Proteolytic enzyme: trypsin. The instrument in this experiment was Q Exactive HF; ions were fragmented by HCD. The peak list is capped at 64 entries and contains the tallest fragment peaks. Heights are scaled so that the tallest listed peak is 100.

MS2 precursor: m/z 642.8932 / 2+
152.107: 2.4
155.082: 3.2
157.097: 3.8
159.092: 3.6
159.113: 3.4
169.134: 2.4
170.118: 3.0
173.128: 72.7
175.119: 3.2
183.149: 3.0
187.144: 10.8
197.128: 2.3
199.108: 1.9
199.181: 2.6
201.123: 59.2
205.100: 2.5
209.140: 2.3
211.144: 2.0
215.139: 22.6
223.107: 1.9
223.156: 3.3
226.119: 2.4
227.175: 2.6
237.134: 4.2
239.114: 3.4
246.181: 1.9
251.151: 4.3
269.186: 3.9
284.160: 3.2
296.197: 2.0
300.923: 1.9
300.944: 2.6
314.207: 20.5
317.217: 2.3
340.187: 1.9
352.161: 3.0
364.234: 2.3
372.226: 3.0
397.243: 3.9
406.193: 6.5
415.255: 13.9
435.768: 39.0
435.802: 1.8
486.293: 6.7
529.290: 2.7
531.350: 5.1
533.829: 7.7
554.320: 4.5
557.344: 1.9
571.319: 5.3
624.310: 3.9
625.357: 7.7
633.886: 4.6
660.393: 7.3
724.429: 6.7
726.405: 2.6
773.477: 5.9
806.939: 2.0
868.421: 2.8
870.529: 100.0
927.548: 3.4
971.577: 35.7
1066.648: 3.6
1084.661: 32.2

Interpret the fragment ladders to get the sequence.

For the precursor at m/z 642.8932 in charge state 2+, the neutral mass is 1283.772 Da.

y series, read from the C-terminus, beginning at water plus a proton (19.018):
y2 246.181: +227.163 = a gap that could be K + V
y3 317.217: +71.036 = A
y(n) 531.350: +214.133 = a gap that could be L/I + T
y(n) 660.393: +129.043 = E
y(n) 773.477: +113.084 = L/I
y(n) 870.529: +97.052 = P
y(n) 971.577: +101.048 = T
y(n) 1084.661: +113.084 = L/I
MH+ exceeds the last y ion by 200.12, corresponding to a gap that could be L/I + S, or T + V

b series, N-terminal residue first, counted from a proton (1.007):
b2 201.123: +200.116 = a gap that could be L/I + S, or T + V
b3 314.207: +113.084 = L/I
b4 415.255: +101.048 = T

From these steps alone: {200.116}LTPLE{214.133}A{227.163}. L stands for leucine or isoleucine, which have the same mass.

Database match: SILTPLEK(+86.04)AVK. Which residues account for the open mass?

200.116 Da is SI, whose residues add up to 200.116.
214.133 Da is K(+86.04), whose residues add up to 214.132.
227.163 Da is VK, whose residues add up to 227.163.
Calculated mass 1283.770 Da; observed 1283.772 Da.

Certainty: 85%
Peak assignments: 173.128 (a_2), 183.149 (int PL-CO), 187.144 (int LT-CO), 197.128 (int LT-H2O), 199.108 (int TP), 199.181 (int IL-CO), 201.123 (b_2), 211.144 (int PL), 215.139 (int LT), 227.175 (int IL), 246.181 (y_2), 296.197 (b_3-H2O), 314.207 (b_3), 317.217 (y_3), 340.187 (int PLE), 397.243 (b_4-H2O), 415.255 (b_4), 435.768 (y_7 2+), 486.293 (y_8 2+), 531.350 (y_4), 533.829 (y_9-H2O 2+), 554.320 (int PLEK(+86.04)), 625.357 (int PLEK(+86.04)A), 633.886 (precursor-H2O 2+), 660.393 (y_5), 724.429 (int PLEK(+86.04)AV), 773.477 (y_6), 870.529 (y_7), 971.577 (y_8), 1066.648 (y_9-H2O), 1084.661 (y_9)